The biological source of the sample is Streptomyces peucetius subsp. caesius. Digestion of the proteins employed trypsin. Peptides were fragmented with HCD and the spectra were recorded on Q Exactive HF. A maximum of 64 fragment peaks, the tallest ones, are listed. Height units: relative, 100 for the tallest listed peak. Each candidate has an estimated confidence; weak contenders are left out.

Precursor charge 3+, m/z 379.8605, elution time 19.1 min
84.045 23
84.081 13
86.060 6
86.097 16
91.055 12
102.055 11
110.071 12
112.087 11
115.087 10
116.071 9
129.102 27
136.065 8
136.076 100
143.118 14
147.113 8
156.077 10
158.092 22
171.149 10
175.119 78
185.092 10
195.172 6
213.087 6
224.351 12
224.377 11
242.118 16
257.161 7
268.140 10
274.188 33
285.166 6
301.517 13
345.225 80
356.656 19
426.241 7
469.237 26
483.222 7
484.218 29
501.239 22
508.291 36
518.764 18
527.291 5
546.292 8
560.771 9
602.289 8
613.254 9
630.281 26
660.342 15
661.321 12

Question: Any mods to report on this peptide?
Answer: None.

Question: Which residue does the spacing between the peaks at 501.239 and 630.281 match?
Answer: The gap equals 129.042 and corresponds to glutamate (E), which has a residue mass of 129.043.

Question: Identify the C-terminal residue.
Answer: The residue is arginine (R).

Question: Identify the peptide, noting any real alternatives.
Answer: QRTDEYAVR (very strong)

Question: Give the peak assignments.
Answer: 84.045 is imm(E-H2O); 102.055 is imm(E); 112.087 is imm(R-NH3); 136.076 is imm(Y); 158.092 is y1-NH3; 175.119 is y1; 242.118 is b4-H2O++; 257.161 is y2-NH3; 268.140 is b2-NH3; 274.188 is y2; 285.166 is b2; 345.225 is y3; 484.218 is b4-NH3; 501.239 is b4; 508.291 is y4; 602.289 is a5; 613.254 is b5-NH3; 630.281 is b5

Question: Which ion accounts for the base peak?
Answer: The signal at m/z 136.076 corresponds to imm(Y), namely the immonium ion of tyrosine.